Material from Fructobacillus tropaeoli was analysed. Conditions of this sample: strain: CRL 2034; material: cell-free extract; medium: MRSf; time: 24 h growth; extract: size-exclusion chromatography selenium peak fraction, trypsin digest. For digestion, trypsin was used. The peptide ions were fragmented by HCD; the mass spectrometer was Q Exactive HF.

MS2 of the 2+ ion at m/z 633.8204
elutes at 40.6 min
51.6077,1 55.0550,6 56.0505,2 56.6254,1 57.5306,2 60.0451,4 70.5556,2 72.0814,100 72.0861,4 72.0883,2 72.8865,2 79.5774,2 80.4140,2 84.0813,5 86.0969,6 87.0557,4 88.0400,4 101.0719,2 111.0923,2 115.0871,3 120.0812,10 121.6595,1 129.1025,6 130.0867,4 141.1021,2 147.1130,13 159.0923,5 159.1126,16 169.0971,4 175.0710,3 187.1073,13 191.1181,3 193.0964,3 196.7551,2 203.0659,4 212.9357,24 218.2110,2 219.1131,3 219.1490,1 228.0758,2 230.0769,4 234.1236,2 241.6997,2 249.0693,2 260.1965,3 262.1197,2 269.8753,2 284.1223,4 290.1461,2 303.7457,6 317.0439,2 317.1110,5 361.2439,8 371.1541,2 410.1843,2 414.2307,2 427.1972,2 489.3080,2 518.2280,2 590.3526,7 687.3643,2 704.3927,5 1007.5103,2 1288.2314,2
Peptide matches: {"VSDNFNTQTIK": "very strong, 99%"}
Modified residues: none; Chemical formula: C54H87N15O20; Monoisotopic mass: 1265.6252 Da; Error: +0.8 ppm; Matched intensity: 70%; From protein: Glucose-6-phosphate 1-dehydrogenase (zwf, A0ABN9YYD4); Location: 388-398; Precursor neutral mass: 1265.626 Da; Peptide ends: one end was not made by the enzyme; Residues the ladder does not order: V1-S2, D3-F5, T7-Q8
Identified fragments:
immonium V 72.0814
a2 159.1126
b2 187.1073
y1 147.1130
immonium F 120.0812
y3 361.2439
y5 590.3526
immonium L/I 86.0969
y1-H2O 129.1025
y6 704.3927
immonium K-NH3 84.0813
internal-SDN 317.1110
internal-SD 203.0659
immonium D 88.0400
immonium S 60.0451
immonium N 87.0557
internal-DN 230.0769
y1-NH3 130.0867
b3-H2O 284.1223
b2-H2O 169.0971
y2 260.1965
internal-SD-CO 175.0710
internal-NF 262.1197
internal-NF-CO 234.1236
immonium Q 101.0719
y6-NH3 687.3643